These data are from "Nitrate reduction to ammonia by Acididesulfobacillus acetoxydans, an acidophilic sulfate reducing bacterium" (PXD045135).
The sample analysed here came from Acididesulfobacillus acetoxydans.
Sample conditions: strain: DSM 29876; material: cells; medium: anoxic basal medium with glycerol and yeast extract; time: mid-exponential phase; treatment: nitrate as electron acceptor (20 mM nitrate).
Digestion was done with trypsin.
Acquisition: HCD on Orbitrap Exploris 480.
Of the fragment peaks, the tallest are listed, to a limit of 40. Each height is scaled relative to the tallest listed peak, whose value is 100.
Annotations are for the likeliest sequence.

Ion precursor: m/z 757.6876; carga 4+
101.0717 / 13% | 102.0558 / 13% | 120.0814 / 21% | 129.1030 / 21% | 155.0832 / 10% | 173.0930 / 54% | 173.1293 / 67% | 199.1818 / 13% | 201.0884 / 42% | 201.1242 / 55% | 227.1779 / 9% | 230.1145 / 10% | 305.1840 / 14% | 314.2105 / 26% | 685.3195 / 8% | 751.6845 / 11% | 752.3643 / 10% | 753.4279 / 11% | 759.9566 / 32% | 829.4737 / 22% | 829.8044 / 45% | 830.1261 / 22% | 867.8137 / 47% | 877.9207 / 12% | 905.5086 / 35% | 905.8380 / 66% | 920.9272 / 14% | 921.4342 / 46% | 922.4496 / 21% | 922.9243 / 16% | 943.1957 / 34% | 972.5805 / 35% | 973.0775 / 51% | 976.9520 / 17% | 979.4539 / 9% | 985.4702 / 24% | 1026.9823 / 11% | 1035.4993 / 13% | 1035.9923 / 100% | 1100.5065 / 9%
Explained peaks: a2 = 173.1293, y27+++ isotope = 905.8380, b2 = 201.1242, y19++ isotope = 973.0775, y26+++ = 867.8137, y25+++ isotope = 829.8044, y27+++ = 905.5086, y19++ = 972.5805, y28+++ = 943.1957, y15++ = 759.9566, b3 = 314.2105, y25+++ = 829.4737, y1-H2O = 129.1030, y3 = 305.1840, imm E = 102.0558, imm Q = 101.0717, precursor-NH3++++ = 753.4279
Candidate peptides:
  TVILDGGDQGKPQTVPAGPARPLEVLLTGK | 0.60
Measured neutral mass: 3026.721 Da